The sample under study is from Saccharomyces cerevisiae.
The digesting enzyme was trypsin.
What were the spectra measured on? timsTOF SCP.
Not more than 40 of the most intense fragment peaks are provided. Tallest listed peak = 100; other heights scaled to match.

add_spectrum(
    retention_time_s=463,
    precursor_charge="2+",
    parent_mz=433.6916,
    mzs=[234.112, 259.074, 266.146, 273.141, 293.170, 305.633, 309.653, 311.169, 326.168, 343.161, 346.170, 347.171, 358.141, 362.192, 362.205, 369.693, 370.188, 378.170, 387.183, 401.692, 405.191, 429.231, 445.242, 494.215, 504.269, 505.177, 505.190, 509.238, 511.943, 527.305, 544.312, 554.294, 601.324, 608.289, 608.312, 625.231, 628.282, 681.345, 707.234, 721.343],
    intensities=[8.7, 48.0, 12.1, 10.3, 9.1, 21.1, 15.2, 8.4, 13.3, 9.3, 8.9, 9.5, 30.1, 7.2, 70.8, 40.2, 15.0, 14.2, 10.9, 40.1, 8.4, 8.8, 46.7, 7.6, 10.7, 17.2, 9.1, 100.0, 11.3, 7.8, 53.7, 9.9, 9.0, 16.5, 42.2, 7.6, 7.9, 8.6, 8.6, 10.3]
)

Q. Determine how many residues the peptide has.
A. Residue count: 8.

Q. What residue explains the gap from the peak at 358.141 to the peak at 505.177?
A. The peaks are 147.036 apart, matching methionine (M) with oxidation with residue mass 147.035.

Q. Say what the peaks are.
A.
509.238 y5
362.205 y4
259.074 b2
445.242 y5-CH4SO
608.312 y6
401.692 parent-CH4SO²⁺
358.141 b3
505.177 b4
378.170 y7²⁺

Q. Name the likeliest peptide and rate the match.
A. [-17.0265]-QM[+15.9949]VM[+15.9949]AGSK 0.95